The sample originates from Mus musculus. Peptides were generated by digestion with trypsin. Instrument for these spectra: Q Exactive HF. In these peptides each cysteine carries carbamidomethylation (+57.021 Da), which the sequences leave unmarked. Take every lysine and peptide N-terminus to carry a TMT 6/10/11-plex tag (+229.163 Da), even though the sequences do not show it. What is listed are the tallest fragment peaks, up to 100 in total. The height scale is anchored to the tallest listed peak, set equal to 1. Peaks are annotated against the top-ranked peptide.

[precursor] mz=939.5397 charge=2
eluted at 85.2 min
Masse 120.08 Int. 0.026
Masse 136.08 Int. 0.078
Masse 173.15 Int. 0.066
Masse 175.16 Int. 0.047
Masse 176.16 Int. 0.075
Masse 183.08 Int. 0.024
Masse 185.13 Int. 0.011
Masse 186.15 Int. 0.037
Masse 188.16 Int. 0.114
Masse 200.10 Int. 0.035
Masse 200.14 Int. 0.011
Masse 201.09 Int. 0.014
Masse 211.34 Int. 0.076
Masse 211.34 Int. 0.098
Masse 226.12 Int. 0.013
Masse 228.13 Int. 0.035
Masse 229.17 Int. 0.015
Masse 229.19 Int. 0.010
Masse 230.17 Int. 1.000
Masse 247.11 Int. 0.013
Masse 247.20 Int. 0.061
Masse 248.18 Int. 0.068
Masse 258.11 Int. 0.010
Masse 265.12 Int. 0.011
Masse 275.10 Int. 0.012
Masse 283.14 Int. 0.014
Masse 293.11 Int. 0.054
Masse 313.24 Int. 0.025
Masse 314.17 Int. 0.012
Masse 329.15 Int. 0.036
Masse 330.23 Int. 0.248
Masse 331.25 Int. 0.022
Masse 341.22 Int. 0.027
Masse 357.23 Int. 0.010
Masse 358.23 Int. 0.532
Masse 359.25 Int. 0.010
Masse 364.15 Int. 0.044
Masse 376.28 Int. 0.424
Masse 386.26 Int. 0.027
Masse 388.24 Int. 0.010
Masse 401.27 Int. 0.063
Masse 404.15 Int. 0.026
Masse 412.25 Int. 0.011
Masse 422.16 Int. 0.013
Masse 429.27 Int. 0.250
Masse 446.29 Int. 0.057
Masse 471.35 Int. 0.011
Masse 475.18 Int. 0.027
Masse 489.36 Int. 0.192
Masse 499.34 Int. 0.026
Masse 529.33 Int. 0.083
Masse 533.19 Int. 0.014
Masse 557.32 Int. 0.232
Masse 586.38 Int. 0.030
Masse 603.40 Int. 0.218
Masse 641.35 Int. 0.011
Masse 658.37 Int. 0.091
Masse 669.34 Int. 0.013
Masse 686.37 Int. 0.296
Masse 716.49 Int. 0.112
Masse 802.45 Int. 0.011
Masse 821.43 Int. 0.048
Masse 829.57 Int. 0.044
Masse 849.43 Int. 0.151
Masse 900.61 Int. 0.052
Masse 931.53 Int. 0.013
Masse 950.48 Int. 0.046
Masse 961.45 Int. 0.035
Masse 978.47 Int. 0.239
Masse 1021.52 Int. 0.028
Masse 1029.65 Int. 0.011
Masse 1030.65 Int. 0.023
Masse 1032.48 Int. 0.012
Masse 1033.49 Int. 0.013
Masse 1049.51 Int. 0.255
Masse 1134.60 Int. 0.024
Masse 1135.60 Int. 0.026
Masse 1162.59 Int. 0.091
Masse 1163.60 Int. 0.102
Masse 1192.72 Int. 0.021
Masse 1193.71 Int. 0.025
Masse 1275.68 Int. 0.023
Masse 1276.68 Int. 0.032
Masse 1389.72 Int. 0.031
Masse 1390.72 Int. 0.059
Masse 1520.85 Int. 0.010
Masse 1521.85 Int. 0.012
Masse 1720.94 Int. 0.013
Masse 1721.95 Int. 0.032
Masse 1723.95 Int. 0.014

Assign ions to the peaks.
tag ion 230.17, b1 358.23, y1 376.28, b4 686.37, b7 1049.51, b2 429.27, a1 330.23, b6 978.47, b3 557.32, y3 603.40, y2 489.36, b5 849.43, y4 716.49, b8 isotope 1163.60, a4 658.37, b8 1162.59, a3 529.33, imm(Y) 136.08, a2 401.27, int EY 293.11, y6 900.61, a5 821.43, a6 950.48, y5 829.57, int YEA 364.15, int AQE 329.15, int LN 228.13, int AQ 200.10, b6-NH3 961.45, b9 isotope 1276.68, b10 1389.72, y3-NH3 586.38, a7 1021.52, int LLN 341.22, int EYE-H2O 404.15, a8 isotope 1135.60, y8 isotope 1193.71, int EA-H2O 183.08, a8 1134.60, b9 1275.68, y8 1192.72, int EA 201.09, int EYE 422.16, b4-NH3 669.34, b7-NH3 isotope 1033.49, b7-NH3 1032.48, int EAL 314.17, int EY-H2O 275.10, y11 isotope 1521.85, int AL 185.13, int LN-CO 200.14, y2-H2O 471.35, int ALLN 412.25, int EY-CO 265.12, y7 1029.65, int QE 258.11, y11 1520.85, y1-NH3 359.25

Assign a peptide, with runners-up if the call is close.
QAQEYEALLNIK
Est. probability: 0.99
Other possibilities: none

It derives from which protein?
Keratin, type I cytoskeletal 18 (Krt18, P05784), residues 352 to 363.

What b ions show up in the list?
b1, b2, b3, b4, b5, b6, b7, b8, b9 and b10.